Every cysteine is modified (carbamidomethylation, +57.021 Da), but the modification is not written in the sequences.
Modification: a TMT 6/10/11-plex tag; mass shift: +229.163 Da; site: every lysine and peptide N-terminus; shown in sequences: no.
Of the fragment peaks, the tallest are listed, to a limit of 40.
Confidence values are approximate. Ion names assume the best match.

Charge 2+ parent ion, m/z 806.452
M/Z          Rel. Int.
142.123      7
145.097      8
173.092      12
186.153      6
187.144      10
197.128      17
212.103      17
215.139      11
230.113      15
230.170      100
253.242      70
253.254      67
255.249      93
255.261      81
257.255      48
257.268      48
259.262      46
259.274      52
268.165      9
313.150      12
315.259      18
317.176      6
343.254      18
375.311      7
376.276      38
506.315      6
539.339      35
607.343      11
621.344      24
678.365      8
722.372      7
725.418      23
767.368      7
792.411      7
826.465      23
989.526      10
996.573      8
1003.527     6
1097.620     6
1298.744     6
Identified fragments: 376.28 y1 +K; 792.41 b5; 230.17 whole tag
Call: EFSQAIMAEK
How sure: 0.15
Not ruled out: LQIASDESYK, 0.10; none of these, 0.75
Another sequence also explains some of the peaks.

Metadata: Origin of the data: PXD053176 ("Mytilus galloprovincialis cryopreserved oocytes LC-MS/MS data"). Sample from Mytilus galloprovincialis. Experimental condition: material: oocytes; multiplexed conditions: seawater control, DMSO 1.5 M, ethylene glycol 1.5 M, each cryoprotectant with flash freezing or monitored slow freezing; fraction: 4. Proteins were proteolysed with trypsin. The data come from LTQ Orbitrap Elite.